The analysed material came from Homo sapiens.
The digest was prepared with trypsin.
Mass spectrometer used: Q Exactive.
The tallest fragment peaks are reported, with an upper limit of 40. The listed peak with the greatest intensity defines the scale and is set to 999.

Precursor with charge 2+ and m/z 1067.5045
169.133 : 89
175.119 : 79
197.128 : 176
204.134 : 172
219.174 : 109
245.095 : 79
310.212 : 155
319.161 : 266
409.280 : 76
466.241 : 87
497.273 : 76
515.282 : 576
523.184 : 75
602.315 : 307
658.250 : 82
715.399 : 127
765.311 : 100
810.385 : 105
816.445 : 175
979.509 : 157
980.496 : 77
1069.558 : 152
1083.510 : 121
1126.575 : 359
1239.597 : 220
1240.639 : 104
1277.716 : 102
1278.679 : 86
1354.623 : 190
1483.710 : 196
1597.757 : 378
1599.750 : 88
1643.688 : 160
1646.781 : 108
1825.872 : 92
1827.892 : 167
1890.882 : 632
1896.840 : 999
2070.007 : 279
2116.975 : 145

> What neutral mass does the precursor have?
A neutral mass of 2132.994 Da follows from (m/z − 1.00728) × 2.

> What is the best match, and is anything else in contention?
1) DKPM[Oxidation]YDEIFYTLSPVDGK (prob. 99%)

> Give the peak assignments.
y16 (1890.882), y5 (515.282), y10 (1126.575), y6 (602.315), y3 (319.161), internal-PV (197.128), y8 (816.445), y2 (204.134), y9 (979.509), y7 (715.399), y14 (1646.781), internal-PM[Oxidation]YDEI (765.311), internal-PV-CO (169.133), internal-PM[Oxidation] (245.095), y5-H2O (497.273), internal-PM[Oxidation]YD (523.184)

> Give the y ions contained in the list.
y2, y3, y5, y6, y7, y8, y9, y10, y14 and y16.

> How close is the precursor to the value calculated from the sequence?
Against the calculated m/z of 1067.5061, the error is -1.5 ppm.

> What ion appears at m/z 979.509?
The identity of the m/z 979.509 peak is y9: the last 9 residues (YTLSPVDGK), charge 1+.

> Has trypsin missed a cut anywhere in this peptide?
No site was missed.